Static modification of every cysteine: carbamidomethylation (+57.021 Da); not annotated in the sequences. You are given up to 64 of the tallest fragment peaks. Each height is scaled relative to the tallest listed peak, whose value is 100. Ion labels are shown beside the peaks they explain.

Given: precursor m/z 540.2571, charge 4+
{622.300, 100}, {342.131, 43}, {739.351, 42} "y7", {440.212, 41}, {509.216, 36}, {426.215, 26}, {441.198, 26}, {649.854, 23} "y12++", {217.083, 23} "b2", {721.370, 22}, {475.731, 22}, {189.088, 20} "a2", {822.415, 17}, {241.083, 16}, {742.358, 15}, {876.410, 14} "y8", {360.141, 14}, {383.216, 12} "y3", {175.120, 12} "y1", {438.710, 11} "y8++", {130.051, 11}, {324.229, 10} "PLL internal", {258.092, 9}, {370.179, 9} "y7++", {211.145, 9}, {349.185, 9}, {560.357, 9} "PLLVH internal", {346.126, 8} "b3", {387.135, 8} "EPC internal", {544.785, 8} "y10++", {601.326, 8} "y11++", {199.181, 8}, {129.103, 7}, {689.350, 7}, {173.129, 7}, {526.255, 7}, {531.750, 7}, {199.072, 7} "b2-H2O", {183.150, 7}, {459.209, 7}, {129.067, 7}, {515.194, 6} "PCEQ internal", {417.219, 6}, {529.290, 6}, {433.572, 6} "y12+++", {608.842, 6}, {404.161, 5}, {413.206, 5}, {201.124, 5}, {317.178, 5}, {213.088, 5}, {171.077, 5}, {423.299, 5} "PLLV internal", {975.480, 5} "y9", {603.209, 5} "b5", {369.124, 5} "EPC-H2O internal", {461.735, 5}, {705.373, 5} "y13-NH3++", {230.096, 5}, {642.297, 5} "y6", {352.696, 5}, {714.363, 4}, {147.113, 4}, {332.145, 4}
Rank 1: SEEPCEQPLLVHPSGDHAR
ID confidence: 99%
Other possibilities: none
Elemental formula: C90H140N28O32S
Theoretical neutral mass: 2156.9909 Da
Bonds covered: 12 of 18
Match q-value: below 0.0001
From protein: Ubiquitin carboxyl-terminal hydrolase 42 (USP42, Q9H9J4)
Protein positions: 863-881
Organism: Homo sapiens
Neutral mass: 2156.999 Da

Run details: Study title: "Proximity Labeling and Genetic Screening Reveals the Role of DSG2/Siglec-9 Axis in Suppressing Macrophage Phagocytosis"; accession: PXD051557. The sample was sourced from Homo sapiens. Sample details: strain: A375 melanoma cell line; material: cells; extract: streptavidin enrichment of biotinylated proteins. Peptides were generated by digestion with trypsin. The measurements used Q Exactive as the mass spectrometer and HCD for fragmentation.